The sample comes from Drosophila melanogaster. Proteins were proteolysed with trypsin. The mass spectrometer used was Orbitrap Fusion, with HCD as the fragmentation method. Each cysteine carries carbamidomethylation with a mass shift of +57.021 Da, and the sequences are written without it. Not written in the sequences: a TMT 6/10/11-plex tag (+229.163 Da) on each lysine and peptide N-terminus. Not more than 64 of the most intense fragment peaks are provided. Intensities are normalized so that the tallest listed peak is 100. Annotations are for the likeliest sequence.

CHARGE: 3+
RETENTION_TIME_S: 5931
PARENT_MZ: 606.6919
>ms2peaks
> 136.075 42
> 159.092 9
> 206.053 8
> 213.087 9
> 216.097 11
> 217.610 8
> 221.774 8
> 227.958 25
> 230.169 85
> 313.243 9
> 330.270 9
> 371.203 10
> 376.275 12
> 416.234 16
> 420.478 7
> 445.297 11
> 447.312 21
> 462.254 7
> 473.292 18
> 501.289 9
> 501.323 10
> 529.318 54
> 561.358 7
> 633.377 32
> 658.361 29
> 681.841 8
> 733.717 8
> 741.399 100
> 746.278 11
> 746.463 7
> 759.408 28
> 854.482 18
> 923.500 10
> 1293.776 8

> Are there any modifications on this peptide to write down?
Nope.

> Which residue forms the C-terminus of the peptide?
Lysine, written K.

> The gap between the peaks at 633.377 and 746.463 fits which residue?
Delta = 113.086; match: leucine or isoleucine (L/I) (residue mass 113.084).

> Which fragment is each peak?
y1 at 376.28, y2 at 447.31, y4 at 633.38, y5 at 746.46, b2 at 416.23, b3 at 529.32, b4 at 658.36, b5 at 759.41, b5-H2O at 741.40, b6-H2O at 854.48, a3 at 501.32, cleaved tag at 230.17

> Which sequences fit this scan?
DAIETLLSLGEAK
Estimated confidence: 99%
Also possible: none close

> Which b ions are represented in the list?
b2, b3, b4 and b5.

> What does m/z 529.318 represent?
Ion: b3. m/z: 529.318. Corresponds to the first 3 residues (DAI), charge 1+.

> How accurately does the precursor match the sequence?
Theoretical m/z = 606.6923, thus error = -0.7 ppm.

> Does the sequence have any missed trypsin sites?
Missed cleavages: none.